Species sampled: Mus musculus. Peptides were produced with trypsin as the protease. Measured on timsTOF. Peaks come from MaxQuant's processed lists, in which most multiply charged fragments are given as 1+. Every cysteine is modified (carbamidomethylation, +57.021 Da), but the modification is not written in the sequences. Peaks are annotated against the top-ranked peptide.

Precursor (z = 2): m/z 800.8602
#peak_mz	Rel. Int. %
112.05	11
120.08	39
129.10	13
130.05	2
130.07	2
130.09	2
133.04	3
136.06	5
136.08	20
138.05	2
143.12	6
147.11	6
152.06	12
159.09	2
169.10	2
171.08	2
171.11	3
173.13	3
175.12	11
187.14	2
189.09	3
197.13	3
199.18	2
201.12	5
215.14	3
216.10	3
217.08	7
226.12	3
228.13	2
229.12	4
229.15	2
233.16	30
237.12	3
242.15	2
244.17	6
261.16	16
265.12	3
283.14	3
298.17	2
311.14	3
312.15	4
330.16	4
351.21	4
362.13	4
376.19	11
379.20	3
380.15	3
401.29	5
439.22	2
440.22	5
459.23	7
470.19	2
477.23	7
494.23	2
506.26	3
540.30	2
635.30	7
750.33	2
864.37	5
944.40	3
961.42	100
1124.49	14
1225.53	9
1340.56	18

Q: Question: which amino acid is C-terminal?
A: R, arginine.

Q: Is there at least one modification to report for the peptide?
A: No, none to report.

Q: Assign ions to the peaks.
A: {"175.12": "y1", "506.26": "y4", "635.30": "y5", "750.33": "y6", "864.37": "y7", "961.42": "y8", "1124.49": "y9", "1225.53": "y10", "1340.56": "y11", "261.16": "b2", "376.19": "b3", "477.23": "b4", "944.40": "y8-NH3", "459.23": "b4-H2O", "233.16": "a2", "189.09": "DT-CO internal", "201.12": "LD-CO internal", "217.08": "DT internal", "229.12": "LD internal", "237.12": "TY-CO internal", "265.12": "TY internal", "312.15": "LDT-H2O internal", "330.16": "LDT internal", "362.13": "DTY-H2O internal", "380.15": "DTY internal", "120.08": "imm F", "136.08": "imm Y"}

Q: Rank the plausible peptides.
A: FLDTYPNDETTER
Posterior probability: 0.99

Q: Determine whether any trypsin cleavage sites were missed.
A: None present.

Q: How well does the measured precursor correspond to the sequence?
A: Calculation gives m/z 800.8599, hence an error of +0.4 ppm.

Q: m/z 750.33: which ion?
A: The ion observed at m/z 750.33 is y6. It represents the last 6 residues (DETTER), charge 1+.

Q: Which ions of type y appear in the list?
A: y1, y4, y5, y6, y7, y8, y9, y10 and y11.